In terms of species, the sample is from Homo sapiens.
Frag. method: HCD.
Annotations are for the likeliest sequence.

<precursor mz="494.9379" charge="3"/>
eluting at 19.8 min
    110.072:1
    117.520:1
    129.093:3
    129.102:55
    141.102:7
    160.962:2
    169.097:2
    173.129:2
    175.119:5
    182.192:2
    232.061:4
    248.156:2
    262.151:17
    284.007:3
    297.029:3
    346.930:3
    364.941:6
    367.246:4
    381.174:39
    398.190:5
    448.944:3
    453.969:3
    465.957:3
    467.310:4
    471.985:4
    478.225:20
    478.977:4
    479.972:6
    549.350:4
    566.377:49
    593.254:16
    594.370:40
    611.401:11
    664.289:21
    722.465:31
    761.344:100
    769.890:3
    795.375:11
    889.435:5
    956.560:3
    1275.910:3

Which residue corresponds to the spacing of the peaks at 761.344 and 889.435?
The gap amounts to 128.091; the matching residue is lysine (K) at residue mass 128.095.

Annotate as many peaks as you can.
y1 = 175.119, y2 = 262.151, y4 = 478.225, y5 = 593.254, y6 = 664.289, y7 = 761.344, y7(2+) = 381.174, y8 = 889.435, b3 = 367.246, b4(2+) = 248.156, b5 = 594.370, b6 = 722.465, a5 = 566.377, internal-PA-CO = 141.102, internal-PA = 169.097

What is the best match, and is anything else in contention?
#1 RPIQVKPADSESR - firm

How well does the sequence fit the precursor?
By calculation the m/z is 494.9390, which means an error of -2.1 ppm.